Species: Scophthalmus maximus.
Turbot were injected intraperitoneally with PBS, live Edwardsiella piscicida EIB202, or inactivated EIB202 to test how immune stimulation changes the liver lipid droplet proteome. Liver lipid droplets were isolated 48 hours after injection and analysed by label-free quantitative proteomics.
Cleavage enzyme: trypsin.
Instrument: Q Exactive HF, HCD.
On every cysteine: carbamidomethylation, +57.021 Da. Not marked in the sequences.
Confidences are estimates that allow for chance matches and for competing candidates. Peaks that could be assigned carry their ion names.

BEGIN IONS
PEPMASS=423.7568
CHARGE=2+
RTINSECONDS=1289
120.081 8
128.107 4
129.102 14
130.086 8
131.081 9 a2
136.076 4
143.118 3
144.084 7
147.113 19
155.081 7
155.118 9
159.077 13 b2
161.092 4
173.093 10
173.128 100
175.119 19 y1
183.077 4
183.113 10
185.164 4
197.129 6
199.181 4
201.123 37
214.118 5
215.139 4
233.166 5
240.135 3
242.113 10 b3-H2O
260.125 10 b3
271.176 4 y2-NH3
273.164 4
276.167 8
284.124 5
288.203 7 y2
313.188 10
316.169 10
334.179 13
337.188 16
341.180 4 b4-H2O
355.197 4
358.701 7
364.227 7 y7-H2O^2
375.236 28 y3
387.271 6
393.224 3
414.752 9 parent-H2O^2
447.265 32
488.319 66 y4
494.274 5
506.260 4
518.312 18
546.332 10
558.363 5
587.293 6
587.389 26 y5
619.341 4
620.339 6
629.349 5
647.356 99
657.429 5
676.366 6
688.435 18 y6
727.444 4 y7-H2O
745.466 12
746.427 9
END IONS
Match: TGTVISLR (99%)
Modifications: none
Chemical formula: C36H67N11O12
Bonds covered: 6 of 7
Order not shown by the fragments: T1-G2